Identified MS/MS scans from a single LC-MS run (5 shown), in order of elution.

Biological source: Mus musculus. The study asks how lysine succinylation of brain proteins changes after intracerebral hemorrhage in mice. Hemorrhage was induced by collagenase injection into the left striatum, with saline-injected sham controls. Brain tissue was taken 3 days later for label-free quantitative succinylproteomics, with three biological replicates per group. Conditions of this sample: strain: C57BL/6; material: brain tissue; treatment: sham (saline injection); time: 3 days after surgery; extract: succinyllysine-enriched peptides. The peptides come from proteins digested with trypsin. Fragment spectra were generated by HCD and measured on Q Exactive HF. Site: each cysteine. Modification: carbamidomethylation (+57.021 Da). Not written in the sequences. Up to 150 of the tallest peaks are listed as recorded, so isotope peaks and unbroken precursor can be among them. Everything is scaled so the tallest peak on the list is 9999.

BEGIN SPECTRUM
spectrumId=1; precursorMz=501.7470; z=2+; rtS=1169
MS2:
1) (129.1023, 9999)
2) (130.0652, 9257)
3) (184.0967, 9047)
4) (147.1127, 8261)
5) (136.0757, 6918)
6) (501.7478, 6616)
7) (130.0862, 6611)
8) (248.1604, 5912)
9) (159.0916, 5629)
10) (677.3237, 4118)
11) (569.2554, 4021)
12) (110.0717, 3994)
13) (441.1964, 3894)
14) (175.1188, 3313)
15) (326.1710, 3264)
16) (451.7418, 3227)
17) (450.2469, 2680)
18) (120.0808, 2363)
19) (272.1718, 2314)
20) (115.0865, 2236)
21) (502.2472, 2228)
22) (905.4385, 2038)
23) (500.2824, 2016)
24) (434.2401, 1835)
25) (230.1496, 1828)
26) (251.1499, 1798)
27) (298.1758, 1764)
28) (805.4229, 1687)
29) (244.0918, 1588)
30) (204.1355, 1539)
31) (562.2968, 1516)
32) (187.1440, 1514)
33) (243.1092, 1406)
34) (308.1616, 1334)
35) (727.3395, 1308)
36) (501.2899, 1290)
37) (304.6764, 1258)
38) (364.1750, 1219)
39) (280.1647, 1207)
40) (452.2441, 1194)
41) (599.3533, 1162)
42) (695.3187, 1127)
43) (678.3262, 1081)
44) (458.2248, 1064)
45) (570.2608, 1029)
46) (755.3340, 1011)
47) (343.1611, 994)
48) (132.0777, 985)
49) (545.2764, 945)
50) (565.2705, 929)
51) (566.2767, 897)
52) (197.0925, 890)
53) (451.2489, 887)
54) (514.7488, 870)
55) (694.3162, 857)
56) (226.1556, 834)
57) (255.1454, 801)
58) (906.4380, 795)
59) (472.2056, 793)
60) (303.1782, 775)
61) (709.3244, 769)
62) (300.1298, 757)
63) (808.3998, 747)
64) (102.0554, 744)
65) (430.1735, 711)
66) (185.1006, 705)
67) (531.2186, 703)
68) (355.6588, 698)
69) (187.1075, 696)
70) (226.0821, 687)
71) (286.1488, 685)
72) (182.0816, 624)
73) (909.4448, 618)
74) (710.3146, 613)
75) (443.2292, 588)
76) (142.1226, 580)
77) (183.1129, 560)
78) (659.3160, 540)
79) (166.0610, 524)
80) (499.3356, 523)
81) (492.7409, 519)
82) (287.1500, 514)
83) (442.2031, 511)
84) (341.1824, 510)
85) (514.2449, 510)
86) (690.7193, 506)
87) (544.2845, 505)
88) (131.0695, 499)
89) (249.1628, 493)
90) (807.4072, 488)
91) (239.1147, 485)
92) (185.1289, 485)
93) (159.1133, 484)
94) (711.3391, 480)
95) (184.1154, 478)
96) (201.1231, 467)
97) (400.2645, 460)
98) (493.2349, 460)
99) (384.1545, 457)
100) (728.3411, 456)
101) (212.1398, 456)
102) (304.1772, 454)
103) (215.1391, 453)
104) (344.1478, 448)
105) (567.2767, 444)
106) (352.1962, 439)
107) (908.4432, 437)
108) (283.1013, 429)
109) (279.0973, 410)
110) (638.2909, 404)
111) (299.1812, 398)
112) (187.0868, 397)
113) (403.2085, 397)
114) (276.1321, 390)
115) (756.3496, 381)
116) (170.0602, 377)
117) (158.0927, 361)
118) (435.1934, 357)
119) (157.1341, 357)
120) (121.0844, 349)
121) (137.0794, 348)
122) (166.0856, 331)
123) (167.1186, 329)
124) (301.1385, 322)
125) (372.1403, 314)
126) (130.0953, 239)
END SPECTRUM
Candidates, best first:
* PK[Succinyl]DQWTK, 0.90
Share of listed intensity explained: 44% | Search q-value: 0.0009 | Cleavage: one end was not made by the enzyme | Order not shown by the fragments: none
Fragment annotation: 147.1127 y1, 248.1604 y2, 434.2401 y3, 562.2968 y4, 677.3237 y5, 905.4385 y6, 326.1710 b2, 441.1964 b3, 569.2554 b4, 755.3340 b5, 129.1023 y1-H2O, 130.0862 y1-NH3, 230.1496 y2-H2O, 544.2845 y4-H2O, 545.2764 y4-NH3, 659.3160 y5-H2O, 308.1616 b2-H2O, 298.1758 a2, 727.3395 a5, 492.7409 prec-H2O++, 493.2349 prec-NH3++, 501.7478 prec++, 430.1735 internal DQW, 472.2056 internal K[Succinyl]DQ, 531.2186 internal DQWT, 159.0916 immonium W, 249.1628 y2 iso1, 299.1812 a2 iso1, 442.2031 b3 iso1, 502.2472 prec++ iso1, 570.2608 b4 iso1, 678.3262 y5 iso1, 728.3411 a5 iso1, 906.4380 y6 iso1

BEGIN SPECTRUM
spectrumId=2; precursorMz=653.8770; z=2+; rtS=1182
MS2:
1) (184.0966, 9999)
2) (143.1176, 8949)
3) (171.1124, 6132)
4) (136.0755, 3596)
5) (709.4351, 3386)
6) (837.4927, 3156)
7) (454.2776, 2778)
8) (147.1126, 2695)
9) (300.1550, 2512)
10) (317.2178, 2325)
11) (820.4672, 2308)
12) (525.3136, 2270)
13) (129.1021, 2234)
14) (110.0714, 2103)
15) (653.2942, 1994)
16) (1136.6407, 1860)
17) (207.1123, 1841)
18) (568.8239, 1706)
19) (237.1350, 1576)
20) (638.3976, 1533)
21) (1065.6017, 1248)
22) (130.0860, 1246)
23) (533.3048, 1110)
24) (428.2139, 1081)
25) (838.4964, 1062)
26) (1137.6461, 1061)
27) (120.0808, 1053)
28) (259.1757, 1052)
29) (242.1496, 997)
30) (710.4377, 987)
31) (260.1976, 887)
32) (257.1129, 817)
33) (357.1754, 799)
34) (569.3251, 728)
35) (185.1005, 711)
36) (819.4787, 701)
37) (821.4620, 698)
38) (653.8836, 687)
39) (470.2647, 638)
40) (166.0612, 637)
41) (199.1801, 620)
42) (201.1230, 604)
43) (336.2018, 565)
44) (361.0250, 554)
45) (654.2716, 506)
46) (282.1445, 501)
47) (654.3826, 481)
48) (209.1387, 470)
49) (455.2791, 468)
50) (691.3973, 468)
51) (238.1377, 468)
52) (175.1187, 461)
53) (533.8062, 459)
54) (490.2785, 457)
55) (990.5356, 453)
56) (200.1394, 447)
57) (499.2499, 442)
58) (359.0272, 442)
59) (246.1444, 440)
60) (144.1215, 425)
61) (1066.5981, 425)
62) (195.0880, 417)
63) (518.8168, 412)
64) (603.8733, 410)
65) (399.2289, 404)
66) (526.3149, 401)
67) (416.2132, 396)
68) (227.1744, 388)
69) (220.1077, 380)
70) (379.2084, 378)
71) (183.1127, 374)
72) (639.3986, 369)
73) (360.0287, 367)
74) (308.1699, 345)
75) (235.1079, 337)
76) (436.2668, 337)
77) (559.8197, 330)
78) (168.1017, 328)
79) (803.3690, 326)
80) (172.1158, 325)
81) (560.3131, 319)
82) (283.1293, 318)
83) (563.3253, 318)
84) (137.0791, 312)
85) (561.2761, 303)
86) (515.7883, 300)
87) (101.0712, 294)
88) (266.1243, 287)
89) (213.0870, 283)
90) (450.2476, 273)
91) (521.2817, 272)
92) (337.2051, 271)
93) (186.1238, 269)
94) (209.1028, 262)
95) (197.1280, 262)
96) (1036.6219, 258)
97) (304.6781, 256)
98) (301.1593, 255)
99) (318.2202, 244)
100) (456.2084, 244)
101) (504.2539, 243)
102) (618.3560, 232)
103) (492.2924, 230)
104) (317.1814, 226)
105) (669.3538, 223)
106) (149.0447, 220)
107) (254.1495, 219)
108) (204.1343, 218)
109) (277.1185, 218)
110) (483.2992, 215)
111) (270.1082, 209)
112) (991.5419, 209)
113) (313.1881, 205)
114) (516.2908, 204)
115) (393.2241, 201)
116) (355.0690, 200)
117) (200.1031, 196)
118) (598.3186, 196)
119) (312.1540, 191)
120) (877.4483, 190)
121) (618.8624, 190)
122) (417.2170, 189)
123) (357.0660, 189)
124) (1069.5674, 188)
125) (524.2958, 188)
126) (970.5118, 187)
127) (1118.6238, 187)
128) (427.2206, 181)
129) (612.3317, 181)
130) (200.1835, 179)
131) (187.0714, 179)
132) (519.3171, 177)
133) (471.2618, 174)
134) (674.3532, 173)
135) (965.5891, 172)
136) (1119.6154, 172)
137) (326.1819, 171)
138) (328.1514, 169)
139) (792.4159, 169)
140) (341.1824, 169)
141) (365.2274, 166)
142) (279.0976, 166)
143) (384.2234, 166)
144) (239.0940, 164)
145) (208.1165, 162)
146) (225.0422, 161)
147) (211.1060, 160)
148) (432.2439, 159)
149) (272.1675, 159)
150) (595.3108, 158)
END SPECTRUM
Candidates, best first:
* AVAK[Succinyl]QALAHGLK, 0.90
Share of listed intensity explained: 58% | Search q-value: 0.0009 | Cleavage: one end was not made by the enzyme | Order not shown by the fragments: none
Fragment annotation: 147.1126 y1, 260.1976 y2, 317.2178 y3, 454.2776 y4, 525.3136 y5, 638.3976 y6, 709.4351 y7, 837.4927 y8, 1065.6017 y9, 533.3048 y9++, 1136.6407 y10, 568.8239 y10++, 618.3560 y11++, 171.1124 b2, 242.1496 b3, 470.2647 b4, 598.3186 b5, 669.3538 b6, 990.5356 b9, 129.1021 y1-H2O, 130.0860 y1-NH3, 436.2668 y4-H2O, 820.4672 y8-NH3, 560.3131 y10-NH3++, 143.1176 a2, 195.0880 internal HG, 200.1031 internal QA, 209.1028 internal AH, 266.1243 internal AHG, 300.1550 internal AK[Succinyl], 308.1699 internal HGL, 313.1881 internal QAL, 357.1754 internal K[Succinyl]Q, 379.2084 internal LAHG, 384.2234 internal QALA, 393.2241 internal ALAH, 428.2139 internal AK[Succinyl]Q, 499.2499 internal AK[Succinyl]QA, 101.0712 immonium Q, 110.0714 immonium H, 144.1215 a2 iso1, 172.1158 b2 iso1, 301.1593 internal AK[Succinyl] iso1, 318.2202 y3 iso1, 455.2791 y4 iso1, 526.3149 y5 iso1, 533.8062 y9++ iso1, 569.3251 y10++ iso1, 618.8624 y11++ iso1, 639.3986 y6 iso1, 710.4377 y7 iso1, 838.4964 y8 iso1, 991.5419 b9 iso1, 1066.5981 y9 iso1, 1137.6461 y10 iso1

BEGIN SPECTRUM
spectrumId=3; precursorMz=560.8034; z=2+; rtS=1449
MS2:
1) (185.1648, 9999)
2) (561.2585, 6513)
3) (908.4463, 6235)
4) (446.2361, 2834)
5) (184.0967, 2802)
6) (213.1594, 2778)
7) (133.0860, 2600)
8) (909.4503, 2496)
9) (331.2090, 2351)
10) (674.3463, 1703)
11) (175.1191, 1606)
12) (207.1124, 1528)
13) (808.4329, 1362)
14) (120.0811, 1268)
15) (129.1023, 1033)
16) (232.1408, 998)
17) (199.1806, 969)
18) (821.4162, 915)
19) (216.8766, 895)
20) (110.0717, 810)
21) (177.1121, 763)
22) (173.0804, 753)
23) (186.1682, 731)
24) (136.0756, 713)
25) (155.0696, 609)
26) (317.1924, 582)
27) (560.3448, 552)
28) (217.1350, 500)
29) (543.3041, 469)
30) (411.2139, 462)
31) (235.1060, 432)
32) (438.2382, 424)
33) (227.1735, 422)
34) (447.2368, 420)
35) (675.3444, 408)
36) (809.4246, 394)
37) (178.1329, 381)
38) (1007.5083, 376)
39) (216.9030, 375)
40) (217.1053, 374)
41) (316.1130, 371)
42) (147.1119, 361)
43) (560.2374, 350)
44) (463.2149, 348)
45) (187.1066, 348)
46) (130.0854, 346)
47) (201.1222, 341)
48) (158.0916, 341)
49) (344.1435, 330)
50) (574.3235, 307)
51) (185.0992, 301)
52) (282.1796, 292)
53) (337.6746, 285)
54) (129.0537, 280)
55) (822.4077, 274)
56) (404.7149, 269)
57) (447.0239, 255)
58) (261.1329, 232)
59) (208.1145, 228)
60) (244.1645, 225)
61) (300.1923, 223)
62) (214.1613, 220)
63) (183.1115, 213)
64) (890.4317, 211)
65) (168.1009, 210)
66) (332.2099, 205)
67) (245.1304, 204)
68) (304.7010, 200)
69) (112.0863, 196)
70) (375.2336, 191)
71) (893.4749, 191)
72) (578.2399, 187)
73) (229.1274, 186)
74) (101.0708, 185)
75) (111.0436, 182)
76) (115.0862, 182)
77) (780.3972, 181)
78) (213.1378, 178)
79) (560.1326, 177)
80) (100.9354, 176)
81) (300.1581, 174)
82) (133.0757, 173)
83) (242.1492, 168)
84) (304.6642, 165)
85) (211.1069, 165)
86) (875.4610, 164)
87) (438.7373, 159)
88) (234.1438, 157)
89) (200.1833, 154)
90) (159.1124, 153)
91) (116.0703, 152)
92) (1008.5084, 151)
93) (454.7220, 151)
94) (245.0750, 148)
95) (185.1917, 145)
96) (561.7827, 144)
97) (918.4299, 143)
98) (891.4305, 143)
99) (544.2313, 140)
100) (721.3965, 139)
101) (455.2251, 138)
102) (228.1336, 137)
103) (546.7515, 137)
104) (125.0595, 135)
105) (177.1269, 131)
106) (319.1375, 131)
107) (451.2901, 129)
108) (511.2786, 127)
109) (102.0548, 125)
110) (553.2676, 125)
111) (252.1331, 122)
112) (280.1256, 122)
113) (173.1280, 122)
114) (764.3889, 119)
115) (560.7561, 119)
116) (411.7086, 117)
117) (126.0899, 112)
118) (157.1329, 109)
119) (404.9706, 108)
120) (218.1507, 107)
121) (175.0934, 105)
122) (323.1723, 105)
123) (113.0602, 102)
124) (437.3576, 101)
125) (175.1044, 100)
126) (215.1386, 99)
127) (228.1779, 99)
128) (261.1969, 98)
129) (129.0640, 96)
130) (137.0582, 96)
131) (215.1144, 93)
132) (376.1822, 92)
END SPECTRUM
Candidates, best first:
* LVSFK[Succinyl]DVGR, 0.90
Share of listed intensity explained: 52% | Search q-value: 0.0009 | Cleavage: one end was not made by the enzyme | Order not shown by the fragments: none
Fragment annotation: 175.1191 y1, 232.1408 y2, 331.2090 y3, 446.2361 y4, 674.3463 y5, 337.6746 y5++, 821.4162 y6, 411.2139 y6++, 908.4463 y7, 1007.5083 y8, 213.1594 b2, 300.1923 b3, 158.0916 y1-NH3, 215.1144 y2-NH3, 890.4317 y7-H2O, 282.1796 b3-H2O, 185.1648 a2, 159.1124 internal VS-CO, 187.1066 internal VS, 207.1124 internal SF-CO, 235.1060 internal SF, 344.1435 internal K[Succinyl]D, 112.0863 immonium R-NH3, 120.0811 immonium F, 186.1682 a2 iso1, 208.1145 internal SF-CO iso1, 214.1613 b2 iso1, 332.2099 y3 iso1, 447.2368 y4 iso1, 675.3444 y5 iso1, 891.4305 y7-H2O iso1, 909.4503 y7 iso1, 1008.5084 y8 iso1

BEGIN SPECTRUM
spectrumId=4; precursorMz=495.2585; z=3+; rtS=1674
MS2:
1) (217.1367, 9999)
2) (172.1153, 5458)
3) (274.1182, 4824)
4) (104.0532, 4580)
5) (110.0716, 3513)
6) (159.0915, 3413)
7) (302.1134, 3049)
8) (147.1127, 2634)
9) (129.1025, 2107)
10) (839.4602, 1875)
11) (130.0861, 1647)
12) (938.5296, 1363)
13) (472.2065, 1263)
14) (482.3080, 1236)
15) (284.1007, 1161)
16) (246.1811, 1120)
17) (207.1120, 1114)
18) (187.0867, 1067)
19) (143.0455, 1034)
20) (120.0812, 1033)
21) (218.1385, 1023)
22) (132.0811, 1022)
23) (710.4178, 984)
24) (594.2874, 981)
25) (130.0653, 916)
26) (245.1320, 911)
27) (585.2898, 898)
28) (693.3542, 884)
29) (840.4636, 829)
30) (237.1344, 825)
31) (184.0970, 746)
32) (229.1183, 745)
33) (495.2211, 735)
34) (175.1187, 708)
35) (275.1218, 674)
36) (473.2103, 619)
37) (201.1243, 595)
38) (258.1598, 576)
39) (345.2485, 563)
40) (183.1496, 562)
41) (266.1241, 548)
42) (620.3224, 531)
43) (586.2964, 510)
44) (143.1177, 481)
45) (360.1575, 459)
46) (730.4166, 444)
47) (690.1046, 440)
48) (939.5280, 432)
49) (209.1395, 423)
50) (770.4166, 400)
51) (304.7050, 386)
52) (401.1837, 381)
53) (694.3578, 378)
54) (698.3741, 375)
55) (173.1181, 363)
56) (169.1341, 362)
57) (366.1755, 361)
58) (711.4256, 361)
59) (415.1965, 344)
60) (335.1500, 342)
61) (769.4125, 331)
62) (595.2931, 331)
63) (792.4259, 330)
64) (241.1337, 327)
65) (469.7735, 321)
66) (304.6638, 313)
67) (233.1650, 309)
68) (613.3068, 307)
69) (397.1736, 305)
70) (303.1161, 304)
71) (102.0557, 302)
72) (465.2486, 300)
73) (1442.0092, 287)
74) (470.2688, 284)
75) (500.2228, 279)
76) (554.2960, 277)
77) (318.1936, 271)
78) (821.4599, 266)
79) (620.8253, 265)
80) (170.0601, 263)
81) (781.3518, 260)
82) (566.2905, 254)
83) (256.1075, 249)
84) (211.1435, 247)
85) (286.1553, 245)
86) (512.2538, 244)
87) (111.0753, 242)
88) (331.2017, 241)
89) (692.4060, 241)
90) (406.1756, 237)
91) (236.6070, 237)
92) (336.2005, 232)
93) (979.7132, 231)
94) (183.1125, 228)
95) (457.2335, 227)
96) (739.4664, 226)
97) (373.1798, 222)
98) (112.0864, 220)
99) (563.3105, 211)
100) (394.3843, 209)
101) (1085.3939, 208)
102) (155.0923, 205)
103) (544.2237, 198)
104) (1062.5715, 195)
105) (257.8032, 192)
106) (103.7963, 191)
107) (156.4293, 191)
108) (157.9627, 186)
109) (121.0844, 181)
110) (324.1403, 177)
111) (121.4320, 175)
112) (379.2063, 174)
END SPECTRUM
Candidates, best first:
* MIDWVEK[Succinyl]HVVK, 0.90
Share of listed intensity explained: 63% | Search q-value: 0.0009 | Cleavage: one end was not made by the enzyme | Order not shown by the fragments: M1-I2
Fragment annotation: 147.1127 y1, 246.1811 y2, 345.2485 y3, 482.3080 y4, 710.4178 y5, 839.4602 y6, 938.5296 y7, 469.7735 y7++, 620.3224 y9++, 245.1320 b2, 360.1575 b3, 129.1025 y1-H2O, 130.0861 y1-NH3, 554.2960 y8-NH3++, 217.1367 a2, 201.1243 internal ID-CO, 209.1395 internal HV-CO, 229.1183 internal ID, 237.1344 internal HV, 258.1598 internal WV-CO, 274.1182 internal DW-CO, 286.1553 internal WV, 302.1134 internal DW, 336.2005 internal HVV, 366.1755 internal K[Succinyl]H, 401.1837 internal DWV, 415.1965 internal IDW, 465.2486 internal K[Succinyl]HV, 495.2211 internal EK[Succinyl]H, 594.2874 internal VEK[Succinyl]H, 102.0557 immonium E, 104.0532 immonium M, 110.0716 immonium H, 159.0915 immonium W, 111.0753 immonium H iso1, 218.1385 a2 iso1, 275.1218 internal DW-CO iso1, 303.1161 internal DW iso1, 595.2931 internal VEK[Succinyl]H iso1, 620.8253 y9++ iso1, 711.4256 y5 iso1, 840.4636 y6 iso1, 939.5280 y7 iso1

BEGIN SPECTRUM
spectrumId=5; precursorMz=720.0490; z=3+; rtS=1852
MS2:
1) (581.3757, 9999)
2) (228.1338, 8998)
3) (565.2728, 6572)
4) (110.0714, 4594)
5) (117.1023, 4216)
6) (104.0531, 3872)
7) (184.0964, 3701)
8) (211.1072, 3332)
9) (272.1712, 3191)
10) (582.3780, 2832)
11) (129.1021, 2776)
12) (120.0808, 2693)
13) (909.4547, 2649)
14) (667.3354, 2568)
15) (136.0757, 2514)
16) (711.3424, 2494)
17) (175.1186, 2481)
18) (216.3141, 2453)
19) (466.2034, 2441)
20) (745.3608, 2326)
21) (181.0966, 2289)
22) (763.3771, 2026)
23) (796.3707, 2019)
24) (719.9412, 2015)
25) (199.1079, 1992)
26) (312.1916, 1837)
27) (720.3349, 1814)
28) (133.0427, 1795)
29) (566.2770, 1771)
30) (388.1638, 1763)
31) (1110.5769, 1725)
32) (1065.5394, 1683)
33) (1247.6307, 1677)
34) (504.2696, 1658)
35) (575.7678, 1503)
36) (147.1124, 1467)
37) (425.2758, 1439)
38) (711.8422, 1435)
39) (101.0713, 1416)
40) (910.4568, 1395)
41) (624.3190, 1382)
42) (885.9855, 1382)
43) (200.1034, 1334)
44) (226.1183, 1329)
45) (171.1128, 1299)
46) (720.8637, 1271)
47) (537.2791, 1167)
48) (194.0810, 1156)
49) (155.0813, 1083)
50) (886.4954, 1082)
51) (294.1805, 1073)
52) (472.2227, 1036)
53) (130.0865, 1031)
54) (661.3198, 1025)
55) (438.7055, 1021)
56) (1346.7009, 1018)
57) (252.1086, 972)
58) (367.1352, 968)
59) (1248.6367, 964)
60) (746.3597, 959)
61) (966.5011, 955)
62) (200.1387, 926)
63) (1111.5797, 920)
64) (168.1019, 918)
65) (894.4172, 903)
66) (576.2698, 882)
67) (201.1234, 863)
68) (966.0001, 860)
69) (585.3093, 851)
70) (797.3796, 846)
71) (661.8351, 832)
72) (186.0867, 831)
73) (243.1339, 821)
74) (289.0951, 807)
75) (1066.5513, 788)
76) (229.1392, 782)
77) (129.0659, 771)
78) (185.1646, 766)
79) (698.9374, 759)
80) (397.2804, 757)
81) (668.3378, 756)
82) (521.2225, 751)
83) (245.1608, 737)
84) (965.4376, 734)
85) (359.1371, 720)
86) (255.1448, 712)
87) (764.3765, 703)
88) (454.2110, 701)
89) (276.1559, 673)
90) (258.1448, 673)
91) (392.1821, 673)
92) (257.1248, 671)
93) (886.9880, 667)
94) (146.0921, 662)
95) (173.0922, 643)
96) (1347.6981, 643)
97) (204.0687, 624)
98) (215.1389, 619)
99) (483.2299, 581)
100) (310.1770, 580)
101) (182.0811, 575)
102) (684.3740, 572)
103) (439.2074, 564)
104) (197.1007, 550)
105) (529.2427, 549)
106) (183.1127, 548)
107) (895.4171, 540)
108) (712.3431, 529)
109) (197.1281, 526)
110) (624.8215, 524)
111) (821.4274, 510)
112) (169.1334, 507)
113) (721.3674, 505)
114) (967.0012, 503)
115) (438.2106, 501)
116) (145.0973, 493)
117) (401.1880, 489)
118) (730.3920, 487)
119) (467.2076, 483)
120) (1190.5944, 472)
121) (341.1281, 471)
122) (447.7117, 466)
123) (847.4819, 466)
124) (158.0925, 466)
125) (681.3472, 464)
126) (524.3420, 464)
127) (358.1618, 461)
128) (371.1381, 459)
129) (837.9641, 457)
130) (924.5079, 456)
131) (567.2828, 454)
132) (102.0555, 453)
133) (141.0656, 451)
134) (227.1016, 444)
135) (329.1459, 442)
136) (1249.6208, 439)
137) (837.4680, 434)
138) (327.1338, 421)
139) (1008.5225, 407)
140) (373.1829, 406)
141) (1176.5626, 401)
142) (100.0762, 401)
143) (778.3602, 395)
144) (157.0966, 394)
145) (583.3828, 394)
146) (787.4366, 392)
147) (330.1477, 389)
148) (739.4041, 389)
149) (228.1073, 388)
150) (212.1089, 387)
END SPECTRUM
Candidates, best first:
* VQCPTLIVHGEK[Succinyl]DPLVPR, 0.90
Share of listed intensity explained: 35% | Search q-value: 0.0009 | Cleavage: one end was not made by the enzyme | Order not shown by the fragments: V1-Q2, T5-L6, G10-E11, K12-D13, P14-V16
Fragment annotation: 175.1186 y1, 272.1712 y2, 581.3757 y5, 924.5079 y7, 1110.5769 y9, 1247.6307 y10, 624.3190 y10++, 1346.7009 y11, 730.3920 y12++, 837.4680 y14++, 885.9855 y15++, 966.0001 y16++, 228.1338 b2, 388.1638 b3, 158.0925 y1-NH3, 255.1448 y2-NH3, 211.1072 b2-NH3, 371.1381 b3-NH3, 200.1387 a2, 294.1805 internal PTL-H2O, 312.1916 internal PTL, 341.1281 internal CPT-H2O, 359.1371 internal CPT, 425.2758 internal PTLI, 472.2227 internal CPTL, 524.3420 internal PTLIV, 101.0713 immonium Q, 102.0555 immonium E, 110.0714 immonium H, 133.0427 immonium C(cam), 212.1089 b2-NH3 iso1, 229.1392 b2 iso1, 582.3780 y5 iso1, 583.3828 y5 iso2, 624.8215 y10++ iso1, 837.9641 y14++ iso1, 966.5011 y16++ iso1, 967.0012 y16++ iso2, 1111.5797 y9 iso1, 1248.6367 y10 iso1, 1347.6981 y11 iso1